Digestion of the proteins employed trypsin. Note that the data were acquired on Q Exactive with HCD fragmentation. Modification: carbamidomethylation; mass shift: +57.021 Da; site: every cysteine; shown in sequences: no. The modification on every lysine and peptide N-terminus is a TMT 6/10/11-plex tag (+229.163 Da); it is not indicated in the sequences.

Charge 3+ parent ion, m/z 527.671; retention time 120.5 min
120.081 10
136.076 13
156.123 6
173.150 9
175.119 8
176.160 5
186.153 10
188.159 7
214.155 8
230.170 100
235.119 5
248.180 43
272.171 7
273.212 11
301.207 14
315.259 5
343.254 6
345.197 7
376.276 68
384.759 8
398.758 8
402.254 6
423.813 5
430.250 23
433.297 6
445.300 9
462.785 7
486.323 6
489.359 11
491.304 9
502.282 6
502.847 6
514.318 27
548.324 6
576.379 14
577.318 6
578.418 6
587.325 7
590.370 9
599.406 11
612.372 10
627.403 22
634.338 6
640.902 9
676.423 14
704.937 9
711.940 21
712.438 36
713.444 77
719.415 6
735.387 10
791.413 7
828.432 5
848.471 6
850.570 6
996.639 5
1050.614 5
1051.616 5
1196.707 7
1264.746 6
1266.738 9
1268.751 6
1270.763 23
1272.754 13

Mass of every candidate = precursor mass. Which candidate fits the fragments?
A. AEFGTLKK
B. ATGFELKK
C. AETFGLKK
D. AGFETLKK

A.

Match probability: 99%
Peaks accounted for: 120.081: imm(F); 230.170: tag ion; 273.212: a1; 301.207: b1; 376.276: y1; 402.254: a2; 423.813: y3++; 430.250: b2; 502.847: y5++; 576.379: y6++; 577.318: b3; 634.338: b4; 640.902: y7++; 735.387: b5; 848.471: b6